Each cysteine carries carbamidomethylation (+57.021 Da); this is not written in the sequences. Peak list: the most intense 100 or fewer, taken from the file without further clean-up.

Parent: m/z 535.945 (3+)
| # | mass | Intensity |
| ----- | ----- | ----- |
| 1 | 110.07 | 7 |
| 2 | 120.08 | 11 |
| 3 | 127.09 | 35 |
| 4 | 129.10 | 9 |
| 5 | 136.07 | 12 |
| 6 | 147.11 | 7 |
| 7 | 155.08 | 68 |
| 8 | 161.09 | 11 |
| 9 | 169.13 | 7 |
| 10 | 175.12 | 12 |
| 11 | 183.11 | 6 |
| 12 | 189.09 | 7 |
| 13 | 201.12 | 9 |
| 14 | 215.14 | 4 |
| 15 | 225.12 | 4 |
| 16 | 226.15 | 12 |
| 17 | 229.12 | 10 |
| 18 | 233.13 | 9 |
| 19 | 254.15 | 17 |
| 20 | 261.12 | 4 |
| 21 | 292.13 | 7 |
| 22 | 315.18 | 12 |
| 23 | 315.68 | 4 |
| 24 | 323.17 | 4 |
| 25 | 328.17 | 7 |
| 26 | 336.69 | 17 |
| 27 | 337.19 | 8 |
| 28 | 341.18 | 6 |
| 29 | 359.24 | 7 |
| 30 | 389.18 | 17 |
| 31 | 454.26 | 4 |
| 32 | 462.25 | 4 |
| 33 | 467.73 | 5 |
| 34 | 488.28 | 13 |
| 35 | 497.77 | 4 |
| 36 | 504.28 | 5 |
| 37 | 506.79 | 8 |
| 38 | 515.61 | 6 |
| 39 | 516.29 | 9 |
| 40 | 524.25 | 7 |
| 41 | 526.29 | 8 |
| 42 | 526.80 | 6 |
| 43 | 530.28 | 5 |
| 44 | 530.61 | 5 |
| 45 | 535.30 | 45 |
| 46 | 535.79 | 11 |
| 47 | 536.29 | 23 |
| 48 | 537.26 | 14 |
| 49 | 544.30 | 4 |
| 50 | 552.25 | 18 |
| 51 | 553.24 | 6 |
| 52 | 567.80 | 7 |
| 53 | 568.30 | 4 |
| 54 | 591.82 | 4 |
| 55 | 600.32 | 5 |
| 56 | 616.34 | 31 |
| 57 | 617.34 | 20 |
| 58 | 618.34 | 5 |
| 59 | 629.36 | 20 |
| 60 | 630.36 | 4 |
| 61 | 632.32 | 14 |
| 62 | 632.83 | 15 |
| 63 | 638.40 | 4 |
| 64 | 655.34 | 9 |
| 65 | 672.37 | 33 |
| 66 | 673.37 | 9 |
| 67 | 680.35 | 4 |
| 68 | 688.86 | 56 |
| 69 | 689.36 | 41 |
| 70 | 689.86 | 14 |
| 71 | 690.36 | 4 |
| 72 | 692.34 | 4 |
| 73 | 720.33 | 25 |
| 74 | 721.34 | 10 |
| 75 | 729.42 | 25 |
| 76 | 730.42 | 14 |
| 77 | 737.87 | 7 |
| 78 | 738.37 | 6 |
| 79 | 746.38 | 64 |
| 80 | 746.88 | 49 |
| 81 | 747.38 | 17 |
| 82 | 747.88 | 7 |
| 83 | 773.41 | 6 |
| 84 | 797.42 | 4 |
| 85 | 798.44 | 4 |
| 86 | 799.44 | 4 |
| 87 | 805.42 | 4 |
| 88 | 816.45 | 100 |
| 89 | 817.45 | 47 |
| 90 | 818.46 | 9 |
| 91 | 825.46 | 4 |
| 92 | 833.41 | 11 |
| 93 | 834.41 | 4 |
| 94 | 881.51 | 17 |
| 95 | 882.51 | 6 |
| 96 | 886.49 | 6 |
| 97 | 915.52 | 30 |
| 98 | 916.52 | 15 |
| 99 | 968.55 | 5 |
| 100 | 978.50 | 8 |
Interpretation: PYQYPALTPEQK[Carbamyl]K
Assignment confidence: probable
Other possibilities: none close
Modifications: carbamylation on K12
Elemental formula: C74H112N18O22
Measured neutral mass: 1604.813 Da
Peak annotations: y1-18 129.10, Imm-Y 136.07, y1 147.11, a2 233.13, b2 261.12, y5-17^2+ 328.17, y5^2+ 336.69, y5^2+ 13C 337.19, b3 389.18, b4 552.25, y10-18^2+ 600.32, y5-17 655.34, y5 672.37, y5 13C 673.37, a6 692.34, b6 720.33, b6 13C 721.34, y12-17^2+ 746.38, y12-17^2+ 13C 746.88, y12-17^2+ 13C2 747.38, y12-17^2+ 13C3 747.88, y6 773.41, a7 805.42, b7 833.41, b7 13C 834.41, y7 886.49

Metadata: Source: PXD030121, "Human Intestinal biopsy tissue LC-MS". Sampled organism(s): Homo sapiens. The sample: material: colon biopsy tissue; clinical group: severe ulcerative colitis; treatment: none (no infliximab history). Proteolysis: trypsin. The mass spectrometer used was Orbitrap Exploris 480, with HCD as the fragmentation method.